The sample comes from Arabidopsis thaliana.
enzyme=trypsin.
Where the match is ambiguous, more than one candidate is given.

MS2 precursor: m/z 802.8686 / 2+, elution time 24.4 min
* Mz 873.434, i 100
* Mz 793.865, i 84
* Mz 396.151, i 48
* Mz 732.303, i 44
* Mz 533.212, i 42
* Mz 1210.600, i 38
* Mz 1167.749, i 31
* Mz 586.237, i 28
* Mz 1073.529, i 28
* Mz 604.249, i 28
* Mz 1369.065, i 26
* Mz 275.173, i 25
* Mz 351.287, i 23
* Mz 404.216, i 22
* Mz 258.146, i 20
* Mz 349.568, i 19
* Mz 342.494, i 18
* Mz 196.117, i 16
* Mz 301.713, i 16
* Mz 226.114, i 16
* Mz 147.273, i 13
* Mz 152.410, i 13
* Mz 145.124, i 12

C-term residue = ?
Lysine (K).

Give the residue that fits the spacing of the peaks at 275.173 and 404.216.
Subtraction gives 129.043, which matches the residue mass of glutamate (E) (129.043).

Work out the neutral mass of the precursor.
Mass (neutral) 1603.723 Da, computed as (m/z − 1.00728) × 2.

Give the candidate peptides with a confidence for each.
EEHHAQPDKEEQK [near certain, 99%]

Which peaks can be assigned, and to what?
275.173 -> y2 | 404.216 -> y3 | 873.434 -> y7 | 396.151 -> b3 | 533.212 -> b4 | 604.249 -> b5 | 732.303 -> b6 | 258.146 -> y2-NH3 | 586.237 -> b5-H2O | 793.865 -> prec-H2O++

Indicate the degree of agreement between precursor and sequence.
Taking 802.8686 as the calculated m/z, the error equals 0.0 ppm.

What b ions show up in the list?
b3, b4, b5 and b6.

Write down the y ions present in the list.
y2, y3 and y7.

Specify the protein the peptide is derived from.
VQ motif-containing protein 11 (VQ11, Q9M8L3), residues 118 to 130; it is shared, with other genes numbering 1.